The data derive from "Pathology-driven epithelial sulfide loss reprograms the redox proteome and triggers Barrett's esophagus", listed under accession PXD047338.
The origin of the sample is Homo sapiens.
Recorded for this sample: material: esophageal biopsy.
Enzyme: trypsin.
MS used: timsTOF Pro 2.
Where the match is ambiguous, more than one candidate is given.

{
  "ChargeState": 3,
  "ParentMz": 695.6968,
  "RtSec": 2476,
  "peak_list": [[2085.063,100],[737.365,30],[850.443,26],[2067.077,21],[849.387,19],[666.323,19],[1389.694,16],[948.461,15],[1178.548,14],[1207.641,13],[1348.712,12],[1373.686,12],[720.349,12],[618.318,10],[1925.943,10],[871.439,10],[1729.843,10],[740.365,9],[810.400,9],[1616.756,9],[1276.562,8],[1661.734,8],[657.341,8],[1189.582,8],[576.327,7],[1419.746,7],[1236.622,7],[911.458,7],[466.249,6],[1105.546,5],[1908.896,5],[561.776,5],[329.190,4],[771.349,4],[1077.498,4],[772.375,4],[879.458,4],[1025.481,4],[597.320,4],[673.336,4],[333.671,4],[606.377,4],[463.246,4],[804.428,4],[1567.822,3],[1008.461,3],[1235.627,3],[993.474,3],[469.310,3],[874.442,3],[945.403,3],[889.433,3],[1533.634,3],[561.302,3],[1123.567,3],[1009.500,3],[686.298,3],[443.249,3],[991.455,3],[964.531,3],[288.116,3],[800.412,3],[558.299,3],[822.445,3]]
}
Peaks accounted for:
329.190	y3
333.671	y6++
466.249	y4
469.310	b4
561.776	b10++
606.377	b5
618.318	b11++
666.323	y6
720.349	y7-NH3
737.365	y7
740.365	y14++
804.428	b7-H2O
822.445	b7
850.443	y8
879.458	b8
1189.582	y11-NH3
1207.641	a11
1235.627	b11
1348.712	b12
1419.746	b13
1616.756	y15
1729.843	y16
2085.063	p
Ranked matches:
- INKLHSEGDQLLAAEHPGR (very high)
Modified residues: none; Explained intensity: 54%; Bonds covered: 11 of 18; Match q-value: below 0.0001; Residues whose order the peaks leave open: I1-K3, S6-E7, D9-Q10, A14-E15, P17-R19